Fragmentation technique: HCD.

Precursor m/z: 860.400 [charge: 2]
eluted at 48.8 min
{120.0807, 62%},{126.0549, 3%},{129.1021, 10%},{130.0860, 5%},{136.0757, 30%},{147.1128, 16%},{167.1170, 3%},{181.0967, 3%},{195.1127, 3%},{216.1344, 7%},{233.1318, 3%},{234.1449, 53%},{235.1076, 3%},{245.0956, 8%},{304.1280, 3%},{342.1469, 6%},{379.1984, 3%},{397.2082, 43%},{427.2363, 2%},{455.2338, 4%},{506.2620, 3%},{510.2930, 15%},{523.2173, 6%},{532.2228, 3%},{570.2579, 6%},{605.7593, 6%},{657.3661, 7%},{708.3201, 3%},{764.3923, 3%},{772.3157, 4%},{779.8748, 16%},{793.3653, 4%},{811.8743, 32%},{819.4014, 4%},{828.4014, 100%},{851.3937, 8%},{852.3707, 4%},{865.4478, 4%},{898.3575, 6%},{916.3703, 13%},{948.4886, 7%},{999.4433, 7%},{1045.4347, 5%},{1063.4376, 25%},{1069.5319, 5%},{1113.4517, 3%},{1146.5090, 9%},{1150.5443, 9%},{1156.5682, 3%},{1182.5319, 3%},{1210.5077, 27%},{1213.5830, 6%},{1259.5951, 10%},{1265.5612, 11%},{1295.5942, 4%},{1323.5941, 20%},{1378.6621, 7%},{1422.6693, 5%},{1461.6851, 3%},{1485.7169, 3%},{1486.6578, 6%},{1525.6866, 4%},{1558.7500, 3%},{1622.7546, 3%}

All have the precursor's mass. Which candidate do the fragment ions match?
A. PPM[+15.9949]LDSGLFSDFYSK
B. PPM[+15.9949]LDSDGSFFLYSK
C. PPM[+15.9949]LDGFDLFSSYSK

B, PPM[+15.9949]LDSDGSFFLYSK. Match counts for b and y ions: 15 for A, 22 for B and 15 for C.

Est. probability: 99%
What each peak is: 120.0807 (imm F) | 129.1021 (y1-H2O+) | 130.0860 (y1-NH3+) | 136.0757 (imm Y) | 147.1128 (y1+) | 167.1170 (a2+) | 195.1127 (b2+) | 216.1344 (y2-H2O+) | 234.1449 (y2+) | 235.1076 (int. SF) | 245.0956 (int. PM[+15.9949]) | 342.1469 (b3+) | 379.1984 (y3-H2O+) | 397.2082 (y3+) | 427.2363 (a4+) | 455.2338 (b4+) | 506.2620 (b5-CH4SO+) | 510.2930 (y4+) | 570.2579 (b5+) | 657.3661 (y5+) | 708.3201 (b7-CH4SO+) | 772.3157 (b7+) | 779.8748 (y14-CH4SO++) | 811.8743 (y14++) | 828.4014 (precursor-CH4SO++) | 851.3937 (precursor-H2O++) | 852.3707 (b9-CH4SO+) | 898.3575 (b9-H2O+) | 916.3703 (b9+) | 948.4886 (y8+) | 999.4433 (b10-CH4SO+) | 1045.4347 (b10-H2O+) | 1063.4376 (b10+) | 1146.5090 (b11-CH4SO+) | 1150.5443 (y10+) | 1210.5077 (b11+) | 1259.5951 (b12-CH4SO+) | 1265.5612 (y11+) | 1295.5942 (a12+) | 1323.5941 (b12+) | 1378.6621 (y12+) | 1461.6851 (y13-CH4SO+) | 1486.6578 (b13+) | 1525.6866 (y13+) | 1558.7500 (y14-CH4SO+) | 1622.7546 (y14+)